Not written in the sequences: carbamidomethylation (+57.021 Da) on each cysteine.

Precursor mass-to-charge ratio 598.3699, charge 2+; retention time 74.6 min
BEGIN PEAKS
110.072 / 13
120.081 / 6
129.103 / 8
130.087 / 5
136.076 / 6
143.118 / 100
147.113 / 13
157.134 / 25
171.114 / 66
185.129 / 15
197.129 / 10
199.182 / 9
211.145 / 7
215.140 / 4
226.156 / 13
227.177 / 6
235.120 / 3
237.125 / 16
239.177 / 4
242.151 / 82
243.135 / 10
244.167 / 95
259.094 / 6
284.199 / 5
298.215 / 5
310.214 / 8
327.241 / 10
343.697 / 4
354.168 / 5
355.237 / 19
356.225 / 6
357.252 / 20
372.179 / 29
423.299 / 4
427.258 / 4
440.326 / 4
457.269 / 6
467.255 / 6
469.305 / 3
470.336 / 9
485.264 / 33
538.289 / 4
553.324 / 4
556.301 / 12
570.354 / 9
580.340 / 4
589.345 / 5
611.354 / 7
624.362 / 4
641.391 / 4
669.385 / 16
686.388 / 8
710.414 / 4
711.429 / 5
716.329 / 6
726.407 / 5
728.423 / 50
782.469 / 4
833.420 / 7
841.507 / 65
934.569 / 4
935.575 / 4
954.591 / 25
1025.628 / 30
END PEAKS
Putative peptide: GIALLEELLPK (very strong)
Chemical formula: C56H98N12O16
Theoretical neutral mass: 1194.7224 Da
Error: +2.4 ppm
Intensity explained: 79%
From protein: Mitochondrial fission 1 protein (FIS1, A0A6J2EFT0)
Protein positions: 54-64
Organism: Zalophus californianus
Order not fixed by the main ion series: G1-I2
Peaks accounted for:
| m/z | ion |
|---|---|
| 147.113 | y1+ |
| 244.167 | y2+ |
| 357.252 | y3+ |
| 470.336 | y4+ |
| 728.423 | y6+ |
| 841.507 | y7+ |
| 954.591 | y8+ |
| 1025.628 | y9+ |
| 171.114 | b2+ |
| 242.151 | b3+ |
| 355.237 | b4+ |
| 726.407 | b7+ |
| 129.103 | y1-H2O+ |
| 130.087 | y1-NH3+ |
| 226.156 | y2-H2O+ |
| 710.414 | y6-H2O+ |
| 934.569 | b9-H2O+ |
| 143.118 | a2+ |
| 327.241 | a4+ |
| 157.134 | internal IA-CO |
| 185.129 | internal IA |
| 199.182 | internal LL-CO |
| 211.145 | internal LP |
| 215.140 | internal LE-CO |
| 227.177 | internal LL |
| 243.135 | internal LE |
| 259.094 | internal EE |
| 298.215 | internal IAL |
| 354.168 | internal LEE-H2O |
| 372.179 | internal LEE |
| 427.258 | internal ALLE |
| 485.264 | internal LLEE |
| 935.575 | b9-H2O+ isotope |

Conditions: The sample under study is from Zalophus californianus. Post-mortem CSF (100 µg protein) lysed in SDS/TEAB, reduced with DTT, alkylated with chloroacetamide, S-Trap trypsin digestion, C18 cleanup; nano-LC C18 65 min gradient on Orbitrap Fusion Lumos, positive mode, DDA with HCD. Experimental condition: material: cerebrospinal fluid; setting: stranded animals in rehabilitation, collected post-mortem. Protease for the digest: trypsin. Acquired on Orbitrap Fusion Lumos.